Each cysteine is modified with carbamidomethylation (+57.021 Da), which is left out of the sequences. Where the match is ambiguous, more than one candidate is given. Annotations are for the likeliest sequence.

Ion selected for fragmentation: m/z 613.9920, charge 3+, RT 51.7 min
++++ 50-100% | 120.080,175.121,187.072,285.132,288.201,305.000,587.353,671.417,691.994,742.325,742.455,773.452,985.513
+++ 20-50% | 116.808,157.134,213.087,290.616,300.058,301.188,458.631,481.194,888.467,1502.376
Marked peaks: 985.513 (y9), 587.353 (y5), 175.121 (y1), 288.201 (y2), 773.452 (y7), 120.080 (imm. F), 285.132 (b2), 187.072 (internal GE), 213.087 (internal PD), 888.467 (y8)
Best candidate: FHATGEVLPDSVVAELR
Conf.: 90%
Elemental formula: C82H130N22O26
Share of listed intensity explained: 50%
Cleavages seen: 7 of 16
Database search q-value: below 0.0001
Neutral mass: 1838.954 Da
Order not fixed by the main ion series: F1-H2, A3-L8, S11-V12, V13-E15

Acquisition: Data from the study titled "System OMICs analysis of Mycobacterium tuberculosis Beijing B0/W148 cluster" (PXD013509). Species of origin: Mycobacterium tuberculosis. Recorded for this sample: material: cells; medium: Middlebrook 7H9 with OADC; extract: whole-cell lysate, in-gel trypsin digest. Cleaved with trypsin. Instrument of acquisition: Q Exactive.